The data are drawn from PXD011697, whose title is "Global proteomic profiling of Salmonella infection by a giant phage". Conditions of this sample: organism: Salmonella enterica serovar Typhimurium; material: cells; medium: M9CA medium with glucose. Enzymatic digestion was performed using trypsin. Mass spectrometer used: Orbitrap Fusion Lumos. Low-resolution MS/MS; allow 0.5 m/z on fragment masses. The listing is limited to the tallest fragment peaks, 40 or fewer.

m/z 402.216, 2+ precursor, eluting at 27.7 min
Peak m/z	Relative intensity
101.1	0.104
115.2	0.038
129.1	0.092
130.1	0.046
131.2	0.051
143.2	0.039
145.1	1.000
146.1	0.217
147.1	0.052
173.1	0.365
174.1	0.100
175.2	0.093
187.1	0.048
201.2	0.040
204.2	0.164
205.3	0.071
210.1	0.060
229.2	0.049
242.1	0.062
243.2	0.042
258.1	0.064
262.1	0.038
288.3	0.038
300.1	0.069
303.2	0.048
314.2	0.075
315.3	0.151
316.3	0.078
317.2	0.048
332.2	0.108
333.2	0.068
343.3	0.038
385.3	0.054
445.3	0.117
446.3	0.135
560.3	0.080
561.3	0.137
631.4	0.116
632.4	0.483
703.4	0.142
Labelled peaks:
147.1,y1 +K
204.2,y2 +G
332.2,y3 +Q
445.3,y4 +L
560.3,y5 +D
631.4,y6 +A
173.1,b2 +TA
129.1,y1-H2O
187.1,y2-NH3
314.2,y3-H2O
315.3,y3-NH3
145.1,a2
Possible identities: {"TAADLQGK": 0.99}
Modifications: none | Elemental formula: C33H58N10O13 | Calculated monoisotopic mass: 802.4185 Da | Explained intensity: 49% | Backbone bonds with an ion: 6 of 7 | Neutral mass: 802.417 Da